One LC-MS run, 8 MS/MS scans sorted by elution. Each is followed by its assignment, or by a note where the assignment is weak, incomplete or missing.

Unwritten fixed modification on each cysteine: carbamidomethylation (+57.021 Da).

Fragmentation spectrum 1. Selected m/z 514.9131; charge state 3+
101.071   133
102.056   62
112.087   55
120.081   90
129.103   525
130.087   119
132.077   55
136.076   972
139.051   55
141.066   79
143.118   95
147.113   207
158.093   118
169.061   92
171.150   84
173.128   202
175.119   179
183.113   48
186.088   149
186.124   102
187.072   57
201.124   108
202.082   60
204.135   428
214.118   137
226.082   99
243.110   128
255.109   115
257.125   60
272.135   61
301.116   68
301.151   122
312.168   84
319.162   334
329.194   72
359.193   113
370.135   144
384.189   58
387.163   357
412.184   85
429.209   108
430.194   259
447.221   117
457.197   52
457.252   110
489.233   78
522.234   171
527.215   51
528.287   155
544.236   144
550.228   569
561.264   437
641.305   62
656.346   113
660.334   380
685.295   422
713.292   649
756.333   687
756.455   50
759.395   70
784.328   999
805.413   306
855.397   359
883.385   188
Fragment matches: 147.113 y1; 204.135 y2; 319.162 y3; 447.221 y4; 561.264 y5; 660.334 y6; 759.395 y7; 272.135 b2; 387.163 b3; 550.228 b4; 713.292 b5; 784.328 b6; 129.103 y1-H2O; 130.087 y1-NH3; 186.124 y2-H2O; 301.151 y3-H2O; 429.209 y4-H2O; 430.194 y4-NH3; 544.236 y5-NH3; 255.109 b2-NH3; 370.135 b3-NH3; 522.234 a4; 685.295 a5; 756.333 a6; 214.118 internal VN; 243.110 internal NQ; 301.116 internal QN(+0.98)G; 101.071 imm Q; 112.087 imm R-NH3; 136.076 imm Y
Peptide matches:
  DRDYYAVVNQN(+0.98)GK - 0.99
Chemical formula: C66H99N19O24 | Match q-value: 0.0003

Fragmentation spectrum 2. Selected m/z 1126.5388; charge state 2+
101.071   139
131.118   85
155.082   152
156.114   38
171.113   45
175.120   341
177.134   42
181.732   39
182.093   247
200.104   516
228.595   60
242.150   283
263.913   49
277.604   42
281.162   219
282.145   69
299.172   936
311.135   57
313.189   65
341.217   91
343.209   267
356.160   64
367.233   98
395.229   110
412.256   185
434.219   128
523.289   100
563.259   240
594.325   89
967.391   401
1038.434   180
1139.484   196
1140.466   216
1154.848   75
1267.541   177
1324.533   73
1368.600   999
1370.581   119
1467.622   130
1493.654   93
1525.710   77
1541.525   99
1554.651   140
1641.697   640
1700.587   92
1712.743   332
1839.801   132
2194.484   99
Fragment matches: 175.120 y1; 434.219 y3; 563.259 y4; 967.391 y8; 1038.434 y9; 1139.484 y10; 1267.541 y11; 1368.600 y12; 1712.743 y16; 200.104 b2; 299.172 b3; 412.256 b4; 182.093 b2-H2O; 281.162 b3-H2O; 282.145 b3-NH3; 395.229 b4-NH3; 523.289 b5-NH3; 594.325 b6-NH3; 101.071 a1; 171.113 internal AV; 242.150 internal LQ; 313.189 internal LQA; 341.217 internal VLQ
Peptide matches:
  QAVLQASSVTQTAGSMEQ(+0.98)MQR - 0.95
Chemical formula: C90H154N28O35S2 | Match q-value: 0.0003

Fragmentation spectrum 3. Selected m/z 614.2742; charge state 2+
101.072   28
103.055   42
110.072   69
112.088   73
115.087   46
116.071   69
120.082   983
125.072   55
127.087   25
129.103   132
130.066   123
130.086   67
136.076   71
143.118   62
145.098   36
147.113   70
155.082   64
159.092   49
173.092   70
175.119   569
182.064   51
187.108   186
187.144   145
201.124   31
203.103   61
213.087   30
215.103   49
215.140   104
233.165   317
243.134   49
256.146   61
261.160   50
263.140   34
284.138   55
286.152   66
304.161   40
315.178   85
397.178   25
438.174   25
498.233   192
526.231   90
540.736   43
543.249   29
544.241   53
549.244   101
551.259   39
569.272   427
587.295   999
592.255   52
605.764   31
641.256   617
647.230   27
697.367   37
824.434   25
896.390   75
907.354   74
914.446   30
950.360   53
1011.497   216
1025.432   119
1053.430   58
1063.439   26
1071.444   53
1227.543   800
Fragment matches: 175.119 y1; 304.161 y2; 587.295 y4; 540.736 y8++; 261.160 b2; 526.231 b4; 641.256 b5; 1053.430 b8; 286.152 y2-H2O; 950.360 y7-NH3; 1063.439 y8-NH3; 907.354 b7-NH3; 233.165 a2; 498.233 a4; 1025.432 a8; 605.764 prec-NH3++; 1227.543 prec; 213.087 internal DP; 256.146 internal PW-CO; 284.138 internal PW; 112.088 imm R-NH3; 120.082 imm F; 159.092 imm W
Peptide matches:
  FLNEDPWER + a sodium ion in place of a proton (+21.982 Da) (site open) - 0.90

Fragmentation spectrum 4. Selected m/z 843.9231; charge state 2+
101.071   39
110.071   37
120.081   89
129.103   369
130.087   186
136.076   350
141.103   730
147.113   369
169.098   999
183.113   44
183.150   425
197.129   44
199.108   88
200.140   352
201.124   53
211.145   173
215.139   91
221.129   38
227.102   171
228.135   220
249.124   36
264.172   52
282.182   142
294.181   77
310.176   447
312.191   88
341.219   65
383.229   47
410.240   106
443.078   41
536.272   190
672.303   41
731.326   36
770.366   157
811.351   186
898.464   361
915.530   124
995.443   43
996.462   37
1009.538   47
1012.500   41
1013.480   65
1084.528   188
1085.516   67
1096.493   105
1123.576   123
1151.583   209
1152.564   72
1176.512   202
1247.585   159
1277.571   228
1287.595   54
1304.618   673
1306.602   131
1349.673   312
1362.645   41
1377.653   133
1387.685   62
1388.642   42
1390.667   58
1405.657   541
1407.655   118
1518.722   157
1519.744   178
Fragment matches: no assignments
Peptide matches: no reliable match

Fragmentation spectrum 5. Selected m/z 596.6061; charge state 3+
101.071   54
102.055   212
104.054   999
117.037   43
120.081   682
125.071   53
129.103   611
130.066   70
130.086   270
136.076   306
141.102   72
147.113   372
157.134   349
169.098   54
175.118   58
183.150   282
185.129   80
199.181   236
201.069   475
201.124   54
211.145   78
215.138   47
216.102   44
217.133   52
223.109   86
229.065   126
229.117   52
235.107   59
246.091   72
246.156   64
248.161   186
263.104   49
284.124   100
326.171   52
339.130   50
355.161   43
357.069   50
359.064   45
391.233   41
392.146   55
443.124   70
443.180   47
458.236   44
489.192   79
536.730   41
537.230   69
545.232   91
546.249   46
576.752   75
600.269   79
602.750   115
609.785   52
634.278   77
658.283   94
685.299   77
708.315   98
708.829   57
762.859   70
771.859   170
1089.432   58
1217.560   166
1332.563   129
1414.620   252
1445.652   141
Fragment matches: 147.113 y1; 391.233 y3; 1217.560 y10; 1332.563 y11; 1445.652 y12; 771.859 y13++; 246.091 b2; 129.103 y1-H2O; 130.086 y1-NH3; 708.315 y6-H2O; 600.269 y10-H2O++; 658.283 y11-NH3++; 762.859 y13-H2O++; 229.065 b2-NH3; 141.102 internal PA-CO; 169.098 internal PA; 183.150 internal PL-CO; 201.124 internal LS; 211.145 internal PL; 229.117 internal LD; 326.171 internal PLD; 101.071 imm Q; 104.054 imm M; 120.081 imm F; 136.076 imm Y
Peptide matches:
  MNPLDLSQYPAEPFK with a calcium ion in place of two protons (+37.947 Da) (unlocalised) - 0.40

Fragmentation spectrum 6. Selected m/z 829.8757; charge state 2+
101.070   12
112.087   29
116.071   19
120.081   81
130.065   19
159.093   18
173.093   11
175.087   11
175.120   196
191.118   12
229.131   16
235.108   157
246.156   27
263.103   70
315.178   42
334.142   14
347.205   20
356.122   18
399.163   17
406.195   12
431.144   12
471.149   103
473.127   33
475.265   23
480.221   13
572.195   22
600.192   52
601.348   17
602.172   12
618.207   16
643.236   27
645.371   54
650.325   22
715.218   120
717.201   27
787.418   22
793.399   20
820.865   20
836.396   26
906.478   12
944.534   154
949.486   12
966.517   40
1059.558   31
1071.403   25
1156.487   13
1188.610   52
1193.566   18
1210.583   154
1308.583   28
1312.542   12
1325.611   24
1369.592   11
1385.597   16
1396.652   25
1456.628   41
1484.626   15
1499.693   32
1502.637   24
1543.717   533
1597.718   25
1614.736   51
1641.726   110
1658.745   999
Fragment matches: 175.120 y1; 246.156 y2; 347.205 y3; 475.265 y4; 645.371 y6; 944.534 y8; 1059.558 y9; 1188.610 y10; 1325.611 y11; 1396.652 y12; 1543.717 y13; 263.103 b2; 334.142 b3; 471.149 b4; 600.192 b5; 715.218 b6; 1071.403 b9; 1312.542 b11; 1484.626 b13; 229.131 y2-NH3; 1308.583 y11-NH3; 235.108 a2; 572.195 a5; 1456.628 a13; 820.865 prec-H2O++; 1658.745 prec; 173.093 internal TA; 356.122 internal FAD(+21.98); 101.070 imm Q; 112.087 imm R-NH3; 120.081 imm F; 159.093 imm W
Peptide matches:
  DFADEDIWGIQTAR plus a sodium ion in place of a proton (+21.982 Da), site not determined - 0.90
Protein: Flagellar filament outer layer protein (flaA, A0A0B7GZY3) | Location: 293-306

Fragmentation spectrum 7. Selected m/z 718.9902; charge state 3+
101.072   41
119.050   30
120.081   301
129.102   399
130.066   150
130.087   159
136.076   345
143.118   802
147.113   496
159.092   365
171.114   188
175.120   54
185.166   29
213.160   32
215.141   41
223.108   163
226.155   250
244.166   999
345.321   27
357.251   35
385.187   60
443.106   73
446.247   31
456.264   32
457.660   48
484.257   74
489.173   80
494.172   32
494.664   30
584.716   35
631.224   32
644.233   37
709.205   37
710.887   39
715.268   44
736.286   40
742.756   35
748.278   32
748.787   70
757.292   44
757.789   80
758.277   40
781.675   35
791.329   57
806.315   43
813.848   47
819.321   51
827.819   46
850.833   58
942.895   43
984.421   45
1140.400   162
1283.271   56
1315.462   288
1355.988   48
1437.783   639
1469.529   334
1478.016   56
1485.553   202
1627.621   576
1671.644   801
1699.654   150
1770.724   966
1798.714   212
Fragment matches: no assignments
Peptide matches: no reliable match

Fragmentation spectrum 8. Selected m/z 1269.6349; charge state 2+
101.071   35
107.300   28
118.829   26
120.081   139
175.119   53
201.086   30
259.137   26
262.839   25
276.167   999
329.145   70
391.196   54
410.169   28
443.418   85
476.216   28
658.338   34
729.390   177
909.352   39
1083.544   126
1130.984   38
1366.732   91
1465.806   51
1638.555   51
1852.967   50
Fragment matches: 175.119 y1; 276.167 y2; 391.196 y3; 729.390 y7; 1083.544 y11; 1366.732 y14; 1465.806 y15; 201.086 b2; 329.145 b3; 476.216 b4; 259.137 y2-NH3; 909.352 b8-NH3; 410.169 internal FFD; 101.071 imm Q; 120.081 imm F
Peptide matches:
  AEQFFDSTFVGILPAADAPGIN(+0.98)TR - 0.90
Chemical formula: C115H172N28O37 | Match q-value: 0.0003

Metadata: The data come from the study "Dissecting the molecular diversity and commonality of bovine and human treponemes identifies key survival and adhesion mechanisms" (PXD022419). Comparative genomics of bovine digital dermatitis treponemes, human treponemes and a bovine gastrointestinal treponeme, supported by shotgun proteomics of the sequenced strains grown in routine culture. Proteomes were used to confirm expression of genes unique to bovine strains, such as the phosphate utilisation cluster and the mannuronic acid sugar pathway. Experimental condition: material: cell pellet. Proteins were cut into peptides with trypsin. Data acquired on Q Exactive.